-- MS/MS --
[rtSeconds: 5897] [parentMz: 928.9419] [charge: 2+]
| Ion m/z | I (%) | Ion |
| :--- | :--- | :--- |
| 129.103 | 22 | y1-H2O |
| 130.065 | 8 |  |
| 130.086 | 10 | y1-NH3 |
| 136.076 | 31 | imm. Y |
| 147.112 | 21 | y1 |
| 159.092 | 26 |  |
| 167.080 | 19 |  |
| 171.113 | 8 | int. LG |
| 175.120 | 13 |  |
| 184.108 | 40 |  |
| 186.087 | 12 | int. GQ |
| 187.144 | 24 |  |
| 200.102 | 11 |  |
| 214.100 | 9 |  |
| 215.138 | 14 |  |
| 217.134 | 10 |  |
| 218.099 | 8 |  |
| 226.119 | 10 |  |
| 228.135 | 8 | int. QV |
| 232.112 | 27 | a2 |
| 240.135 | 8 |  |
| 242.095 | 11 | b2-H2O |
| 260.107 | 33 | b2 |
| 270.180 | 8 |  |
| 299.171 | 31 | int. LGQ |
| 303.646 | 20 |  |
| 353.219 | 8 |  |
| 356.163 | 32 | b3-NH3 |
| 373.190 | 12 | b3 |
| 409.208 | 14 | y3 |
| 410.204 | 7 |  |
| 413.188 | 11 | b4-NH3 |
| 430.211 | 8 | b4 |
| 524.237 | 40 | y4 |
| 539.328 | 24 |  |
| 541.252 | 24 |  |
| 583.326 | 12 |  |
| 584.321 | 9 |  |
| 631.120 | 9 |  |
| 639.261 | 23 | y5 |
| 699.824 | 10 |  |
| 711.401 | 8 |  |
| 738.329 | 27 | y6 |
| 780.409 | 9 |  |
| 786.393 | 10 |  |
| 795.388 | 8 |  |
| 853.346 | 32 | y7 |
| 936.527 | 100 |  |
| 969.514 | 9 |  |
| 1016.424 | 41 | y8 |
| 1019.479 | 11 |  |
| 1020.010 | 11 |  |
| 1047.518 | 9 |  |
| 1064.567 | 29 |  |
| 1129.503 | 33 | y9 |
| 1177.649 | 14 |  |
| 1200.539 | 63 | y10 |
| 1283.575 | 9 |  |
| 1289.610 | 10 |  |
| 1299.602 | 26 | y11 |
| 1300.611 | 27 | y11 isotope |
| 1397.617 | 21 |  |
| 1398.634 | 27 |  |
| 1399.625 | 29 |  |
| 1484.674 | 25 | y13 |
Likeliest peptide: QMLGQVALYDVDDFDK - confident
PTMs: none
Precursor mass error: +1.6 ppm
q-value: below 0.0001
Protein match: 3-hydroxy-3-methylglutaryl coenzyme A reductase (IGS65_003485, A0AAX1K533)
Residues: 116-131
Organism: Streptococcus mutans

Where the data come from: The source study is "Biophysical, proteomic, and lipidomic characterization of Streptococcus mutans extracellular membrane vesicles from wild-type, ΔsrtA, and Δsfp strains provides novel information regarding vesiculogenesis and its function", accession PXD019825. Sample origin: Streptococcus mutans serotype C. Digestion was done with trypsin. Data acquired on Q Exactive HF.